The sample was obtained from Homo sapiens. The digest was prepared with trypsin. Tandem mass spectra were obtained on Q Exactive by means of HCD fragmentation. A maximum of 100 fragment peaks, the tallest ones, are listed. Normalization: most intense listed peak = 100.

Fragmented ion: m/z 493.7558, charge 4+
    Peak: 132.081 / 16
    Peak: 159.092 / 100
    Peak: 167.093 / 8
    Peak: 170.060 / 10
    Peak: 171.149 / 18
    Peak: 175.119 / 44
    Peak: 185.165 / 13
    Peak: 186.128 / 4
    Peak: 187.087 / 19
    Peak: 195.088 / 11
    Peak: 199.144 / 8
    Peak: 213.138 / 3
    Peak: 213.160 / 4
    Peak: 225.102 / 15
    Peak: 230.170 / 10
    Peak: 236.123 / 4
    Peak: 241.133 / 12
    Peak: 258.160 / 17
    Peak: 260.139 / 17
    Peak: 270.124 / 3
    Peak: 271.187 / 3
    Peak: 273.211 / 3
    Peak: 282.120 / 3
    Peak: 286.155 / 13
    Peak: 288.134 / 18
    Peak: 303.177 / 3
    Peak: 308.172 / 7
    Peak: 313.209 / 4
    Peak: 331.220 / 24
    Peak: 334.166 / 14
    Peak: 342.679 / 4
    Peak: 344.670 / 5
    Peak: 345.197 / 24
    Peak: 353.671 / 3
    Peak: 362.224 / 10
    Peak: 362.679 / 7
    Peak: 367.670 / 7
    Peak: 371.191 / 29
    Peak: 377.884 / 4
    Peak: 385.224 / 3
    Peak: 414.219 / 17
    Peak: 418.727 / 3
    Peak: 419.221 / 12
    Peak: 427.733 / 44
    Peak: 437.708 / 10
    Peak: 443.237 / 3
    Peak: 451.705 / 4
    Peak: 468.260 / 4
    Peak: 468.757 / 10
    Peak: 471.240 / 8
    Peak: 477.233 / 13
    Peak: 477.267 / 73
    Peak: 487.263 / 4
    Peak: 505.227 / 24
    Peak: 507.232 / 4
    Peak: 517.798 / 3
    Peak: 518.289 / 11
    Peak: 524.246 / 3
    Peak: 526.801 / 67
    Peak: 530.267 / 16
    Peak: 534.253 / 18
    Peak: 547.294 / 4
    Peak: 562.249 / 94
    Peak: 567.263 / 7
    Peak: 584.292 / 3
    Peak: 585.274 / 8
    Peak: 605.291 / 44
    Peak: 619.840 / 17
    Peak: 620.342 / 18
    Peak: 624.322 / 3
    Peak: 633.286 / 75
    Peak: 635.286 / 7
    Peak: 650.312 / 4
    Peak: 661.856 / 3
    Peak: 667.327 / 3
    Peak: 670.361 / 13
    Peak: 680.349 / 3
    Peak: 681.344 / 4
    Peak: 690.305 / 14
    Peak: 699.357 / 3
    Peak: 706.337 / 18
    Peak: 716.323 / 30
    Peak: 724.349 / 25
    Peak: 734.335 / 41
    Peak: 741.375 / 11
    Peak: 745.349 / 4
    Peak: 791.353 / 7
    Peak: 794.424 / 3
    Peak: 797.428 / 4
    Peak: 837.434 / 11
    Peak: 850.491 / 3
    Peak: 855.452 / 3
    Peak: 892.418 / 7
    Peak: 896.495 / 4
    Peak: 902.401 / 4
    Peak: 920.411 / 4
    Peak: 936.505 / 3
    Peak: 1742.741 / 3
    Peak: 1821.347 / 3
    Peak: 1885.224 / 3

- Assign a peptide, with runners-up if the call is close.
  - [TMT6plex]-DC[Carbamidomethyl]GATWVVLGHSERR	very strong

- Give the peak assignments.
  175.119 (y1+), 331.220 (y2+), 547.294 (y4+), 342.679 (y5++), 741.375 (y6+), 371.191 (y6++), 427.733 (y7++), 477.267 (y8++), 526.801 (y9++), 619.840 (y10++), 670.361 (y11++), 345.197 (b1+), 505.227 (b2+), 562.249 (b3+), 633.286 (b4+), 734.335 (b5+), 920.411 (b6+), 313.209 (y2-H2O+), 443.237 (y3-NH3+), 530.267 (y4-NH3+), 667.327 (y5-NH3+), 334.166 (y5-NH3++), 724.349 (y6-NH3+), 362.679 (y6-NH3++), 837.434 (y7-NH3+), 418.727 (y7-H2O++), 419.221 (y7-NH3++), 936.505 (y8-NH3+), 468.260 (y8-H2O++), 468.757 (y8-NH3++), 517.798 (y9-H2O++), 518.289 (y9-NH3++), 661.856 (y11-NH3++), 716.323 (b5-H2O+), 902.401 (b6-H2O+), 477.233 (a2+), 534.253 (a3+), 605.291 (a4+), 706.337 (a5+), 892.418 (a6+), 167.093 (internal-GH-CO), 171.149 (internal-VV-CO), 185.165 (internal-VL-CO), 195.088 (internal-GH), 199.144 (internal-VV), 213.160 (internal-VL), 258.160 (internal-WV-CO), 260.139 (internal-TW-CO), 270.124 (internal-TW-H2O), 282.120 (internal-GHS), 286.155 (internal-WV), 288.134 (internal-TW), 308.172 (internal-LGH), 385.224 (internal-WVV), 159.092 (immonium W), 230.170 (tag ion), 620.342 (y10++ isotope)

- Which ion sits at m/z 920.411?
  Ion b6+ is the peak at m/z 920.411: the first 6 residues (DCGATW), charge 1+.

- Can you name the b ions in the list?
  b1, b2, b3, b4, b5 and b6.

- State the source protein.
  Triosephosphate isomerase (TPI1, P60174), residues 86 to 100.

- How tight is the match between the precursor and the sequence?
  A theoretical m/z of 493.7560 puts the error at -0.3 ppm.